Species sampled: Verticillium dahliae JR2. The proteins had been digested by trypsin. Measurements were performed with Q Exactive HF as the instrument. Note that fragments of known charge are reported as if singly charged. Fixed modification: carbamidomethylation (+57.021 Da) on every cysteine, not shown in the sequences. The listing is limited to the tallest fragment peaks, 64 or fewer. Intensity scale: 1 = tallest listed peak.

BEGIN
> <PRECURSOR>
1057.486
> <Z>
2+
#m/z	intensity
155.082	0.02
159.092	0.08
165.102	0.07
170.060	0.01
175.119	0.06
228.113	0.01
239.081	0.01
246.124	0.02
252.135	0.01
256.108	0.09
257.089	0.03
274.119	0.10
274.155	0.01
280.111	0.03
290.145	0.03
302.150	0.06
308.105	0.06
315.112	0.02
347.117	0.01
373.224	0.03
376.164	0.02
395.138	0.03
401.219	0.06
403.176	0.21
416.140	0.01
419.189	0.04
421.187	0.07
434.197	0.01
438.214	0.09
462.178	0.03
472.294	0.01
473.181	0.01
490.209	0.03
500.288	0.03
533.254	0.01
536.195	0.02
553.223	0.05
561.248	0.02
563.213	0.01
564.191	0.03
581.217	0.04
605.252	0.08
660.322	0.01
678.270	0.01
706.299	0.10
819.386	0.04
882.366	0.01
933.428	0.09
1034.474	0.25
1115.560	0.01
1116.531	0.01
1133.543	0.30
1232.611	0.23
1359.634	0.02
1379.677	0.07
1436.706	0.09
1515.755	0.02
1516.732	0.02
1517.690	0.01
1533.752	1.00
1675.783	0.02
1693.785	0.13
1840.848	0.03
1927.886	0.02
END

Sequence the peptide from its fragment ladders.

The neutral mass is 2112.957 Da for the 2+ precursor at m/z 1057.486.

y series read C-terminus first; origin at water plus a proton (19.018):
y1 175.119: +156.101 = R
y2 290.145: +115.026 = D
y3 419.189: +129.044 = E
y? 605.252: +186.063 = maybe W, or A + D, or E + G; order not shown
y? 706.299: +101.047 = T
y? 819.386: +113.087 = L/I
y? 933.428: +114.042 = N
y? 1034.474: +101.046 = T
y? 1133.543: +99.069 = V
y? 1232.611: +99.068 = V
y? 1379.677: +147.066 = F
y? 1436.706: +57.029 = G
y? 1533.752: +97.046 = P
y? 1693.785: +160.033 = C(+57.02)
y? 1840.848: +147.063 = F
y? 1927.886: +87.038 = S
Gap between the last y ion and the whole peptide (MH+): 186.08 = W

Reading from the N-terminal end, the b series starts at a proton (1.007):
b2 274.119: +273.112 = maybe C(+57.02) + L/I, or S + W; order not shown
b3 421.187: +147.068 = F
b4 581.217: +160.030 = C(+57.02)
b5 678.270: +97.053 = P
b7 882.366: +204.096 = maybe F + G; order not shown

These singly charged ions give only part of the sequence: WSFCPGFVVTNLT{186.063}EDR. L stands for leucine or isoleucine, which have the same mass.

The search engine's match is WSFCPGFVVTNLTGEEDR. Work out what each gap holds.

- GE: calculated 186.064, observed 186.063
Whole peptide: calculated 2112.957 Da, measured 2112.957.

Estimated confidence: secure
Peaks accounted for:
175.12	y1
290.15	y2
419.19	y3
605.25	y5
706.30	y6
819.39	y7
933.43	y8
1034.47	y9
1133.54	y10
1232.61	y11
1379.68	y12
1436.71	y13
1533.75	y14
1693.79	y15
1840.85	y16
1927.89	y17
274.12	b2
421.19	b3
581.22	b4
678.27	b5
882.37	b7
1515.76	y14-H2O
1516.73	y14-NH3
1675.78	y15-H2O
256.11	b2-H2O
403.18	b3-H2O
246.12	a2
553.22	a4
155.08	internal PG
280.11	internal FC-CO
302.15	internal PGF
308.11	internal FC
315.11	internal CPG
395.14	internal SFC
401.22	internal PGFV
462.18	internal FCPG
500.29	internal PGFVV
159.09	imm. W